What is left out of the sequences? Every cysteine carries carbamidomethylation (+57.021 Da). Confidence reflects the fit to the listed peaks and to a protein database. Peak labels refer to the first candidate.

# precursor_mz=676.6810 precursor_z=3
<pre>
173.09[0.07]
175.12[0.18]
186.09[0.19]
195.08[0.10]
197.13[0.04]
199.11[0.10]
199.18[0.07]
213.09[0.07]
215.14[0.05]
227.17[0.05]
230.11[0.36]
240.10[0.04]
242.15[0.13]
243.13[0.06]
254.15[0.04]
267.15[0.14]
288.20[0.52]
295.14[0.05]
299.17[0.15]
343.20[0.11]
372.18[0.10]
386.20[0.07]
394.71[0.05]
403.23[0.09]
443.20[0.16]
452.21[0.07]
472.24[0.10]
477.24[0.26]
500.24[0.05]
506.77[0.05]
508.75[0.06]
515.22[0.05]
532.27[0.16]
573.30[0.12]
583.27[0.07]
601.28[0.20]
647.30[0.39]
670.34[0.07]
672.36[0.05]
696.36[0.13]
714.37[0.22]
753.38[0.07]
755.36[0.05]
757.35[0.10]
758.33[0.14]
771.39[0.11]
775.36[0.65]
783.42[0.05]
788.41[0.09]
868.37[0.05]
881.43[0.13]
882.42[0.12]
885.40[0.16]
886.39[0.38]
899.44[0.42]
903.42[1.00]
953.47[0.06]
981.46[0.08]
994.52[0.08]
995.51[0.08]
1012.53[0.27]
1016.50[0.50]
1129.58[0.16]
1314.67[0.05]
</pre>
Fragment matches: y1 +R at 175.12; y2 +L at 288.20; y3 +D at 403.23; y4 +E at 532.27; y5 +D at 647.30; y6 +Q at 775.36; y7 +Q at 903.42; y7 2+ at 452.21; y8 +L at 1016.50; y8 2+ at 508.75; y9 +L at 1129.58; y11 +GQ at 1314.67; b2 +TQ at 230.11; b3 +L at 343.20; b4 +E at 472.24; b5 +E at 601.28; b6 +L at 714.37; b7 +G at 771.39; b8 +Q at 899.44; b9 +L at 1012.53; y6-H2O at 757.35; y6-NH3 at 758.33; y7-H2O at 885.40; y7-NH3 at 886.39; y7-H2O 2+ at 443.20; y8-NH3 2+ at 500.24; b2-NH3 at 213.09; b5-H2O at 583.27; b6-H2O at 696.36; b7-H2O at 753.38; b8-H2O at 881.43; b8-NH3 at 882.42; b9-H2O at 994.52; b9-NH3 at 995.51; int. GQ at 186.09; int. LL-CO at 199.18; int. LE-CO at 215.14; int. LL at 227.17; int. QL at 242.15; int. LE at 243.13; int. LGQ at 299.17; int. LEE at 372.18
Call: TQLEELGQLLQQDEDLR
How sure: very high
PTMs: none
Molecular formula: C85H142N24O33
Calculated monoisotopic mass: 2027.0171 Da
Share of listed intensity explained: 83%
Bond coverage: 15 of 16
Neutral mass: 2027.021 Da
Order taken from the database: T1-Q2

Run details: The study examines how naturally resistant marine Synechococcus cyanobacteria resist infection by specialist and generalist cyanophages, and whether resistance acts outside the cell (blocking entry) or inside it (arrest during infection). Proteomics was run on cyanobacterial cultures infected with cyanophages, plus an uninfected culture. Sample details: organism: Synechococcus; treatment: cyanophage infection. The proteins had been digested by trypsin. Fragmentation by HCD; spectra measured on Q Exactive.